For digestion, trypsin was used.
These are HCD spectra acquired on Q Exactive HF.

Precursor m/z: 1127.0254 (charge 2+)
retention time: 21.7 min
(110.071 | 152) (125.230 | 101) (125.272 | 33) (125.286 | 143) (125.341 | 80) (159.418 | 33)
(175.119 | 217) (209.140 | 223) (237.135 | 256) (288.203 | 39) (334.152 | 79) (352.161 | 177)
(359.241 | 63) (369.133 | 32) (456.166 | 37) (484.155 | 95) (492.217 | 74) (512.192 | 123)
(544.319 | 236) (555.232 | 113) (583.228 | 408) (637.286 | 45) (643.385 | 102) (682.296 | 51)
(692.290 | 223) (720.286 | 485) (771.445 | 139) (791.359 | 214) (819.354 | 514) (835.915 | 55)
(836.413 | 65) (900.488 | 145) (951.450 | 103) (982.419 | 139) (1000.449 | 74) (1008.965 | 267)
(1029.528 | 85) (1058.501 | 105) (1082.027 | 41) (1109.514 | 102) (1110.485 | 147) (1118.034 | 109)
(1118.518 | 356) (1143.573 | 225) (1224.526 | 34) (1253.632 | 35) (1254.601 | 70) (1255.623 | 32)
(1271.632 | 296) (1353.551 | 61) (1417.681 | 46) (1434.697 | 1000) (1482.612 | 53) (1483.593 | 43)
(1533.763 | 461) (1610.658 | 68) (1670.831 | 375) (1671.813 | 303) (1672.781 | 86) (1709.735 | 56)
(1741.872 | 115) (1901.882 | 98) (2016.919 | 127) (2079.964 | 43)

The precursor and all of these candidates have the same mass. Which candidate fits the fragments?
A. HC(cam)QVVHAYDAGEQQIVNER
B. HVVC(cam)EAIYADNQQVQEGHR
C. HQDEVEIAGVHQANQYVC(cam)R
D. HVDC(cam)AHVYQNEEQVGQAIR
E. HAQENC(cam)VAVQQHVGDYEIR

Final answer: D, HVDC(cam)AHVYQNEEQVGQAIR. b and y ions with a match: 4 for A, 5 for B, 2 for C, 33 for D and 3 for E.

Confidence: 99%
Fragment matches: 175.119 y1, 288.203 y2, 359.241 y3, 544.319 y5, 643.385 y6, 771.445 y7, 900.488 y8, 1029.528 y9, 1143.573 y10, 1271.632 y11, 1434.697 y12, 1533.763 y13, 1670.831 y14, 835.915 y14++, 1741.872 y15, 1901.882 y16, 951.450 y16++, 2016.919 y17, 1008.965 y17++, 1058.501 y18++, 237.135 b2, 352.161 b3, 512.192 b4, 583.228 b5, 720.286 b6, 819.354 b7, 982.419 b8, 1110.485 b9, 1224.526 b10, 1353.551 b11, 1482.612 b12, 1610.658 b13, 1709.735 b14, 1253.632 y11-H2O, 1254.601 y11-NH3, 1417.681 y12-NH3, 1000.449 y17-NH3++, 334.152 b3-H2O, 209.140 a2, 555.232 a5, 692.290 a6, 791.359 a7, 1118.518 parent-NH3++, 369.133 int. C(cam)AH, 110.071 H immonium, 836.413 y14++ iso1